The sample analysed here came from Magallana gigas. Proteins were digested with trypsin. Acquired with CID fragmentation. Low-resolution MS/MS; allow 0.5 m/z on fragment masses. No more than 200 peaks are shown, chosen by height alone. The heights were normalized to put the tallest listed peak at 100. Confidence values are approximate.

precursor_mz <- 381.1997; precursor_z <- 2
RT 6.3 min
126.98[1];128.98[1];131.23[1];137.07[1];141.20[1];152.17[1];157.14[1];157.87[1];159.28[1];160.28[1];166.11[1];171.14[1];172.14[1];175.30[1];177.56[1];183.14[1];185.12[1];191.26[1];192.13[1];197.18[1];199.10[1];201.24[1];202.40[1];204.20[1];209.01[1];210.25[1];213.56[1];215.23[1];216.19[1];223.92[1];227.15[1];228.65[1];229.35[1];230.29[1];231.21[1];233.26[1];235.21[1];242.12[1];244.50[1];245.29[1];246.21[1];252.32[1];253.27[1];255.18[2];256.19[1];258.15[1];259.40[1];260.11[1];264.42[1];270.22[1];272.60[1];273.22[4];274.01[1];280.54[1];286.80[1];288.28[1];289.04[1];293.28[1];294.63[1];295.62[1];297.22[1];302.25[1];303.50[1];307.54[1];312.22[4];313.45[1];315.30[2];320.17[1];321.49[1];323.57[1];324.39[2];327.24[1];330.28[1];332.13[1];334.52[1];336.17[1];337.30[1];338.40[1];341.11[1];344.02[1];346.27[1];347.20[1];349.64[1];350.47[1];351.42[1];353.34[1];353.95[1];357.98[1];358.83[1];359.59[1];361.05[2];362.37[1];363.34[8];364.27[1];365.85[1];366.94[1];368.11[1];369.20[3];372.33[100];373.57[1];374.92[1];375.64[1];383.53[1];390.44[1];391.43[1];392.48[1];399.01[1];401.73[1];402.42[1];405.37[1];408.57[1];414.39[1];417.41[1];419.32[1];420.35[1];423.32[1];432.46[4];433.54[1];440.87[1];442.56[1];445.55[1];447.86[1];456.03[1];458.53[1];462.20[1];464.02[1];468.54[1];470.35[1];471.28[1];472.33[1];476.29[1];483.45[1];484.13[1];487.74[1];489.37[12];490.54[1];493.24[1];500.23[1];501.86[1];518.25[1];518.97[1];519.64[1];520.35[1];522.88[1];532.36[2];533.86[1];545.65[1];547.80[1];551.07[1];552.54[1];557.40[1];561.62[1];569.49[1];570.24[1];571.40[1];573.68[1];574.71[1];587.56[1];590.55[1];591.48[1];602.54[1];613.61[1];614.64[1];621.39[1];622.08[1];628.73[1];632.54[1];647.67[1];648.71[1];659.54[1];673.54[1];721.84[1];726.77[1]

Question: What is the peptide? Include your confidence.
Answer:
- GGGTGGSIR (confidence 99%)

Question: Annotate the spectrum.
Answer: 273.22 (b4) | 312.22 (b5-H2O) | 324.39 (y7 2+) | 369.20 (b6-H2O) | 372.33 (parent-H2O 2+) | 432.46 (y4) | 433.54 (y4 isotope) | 489.37 (y5) | 490.54 (y5 isotope)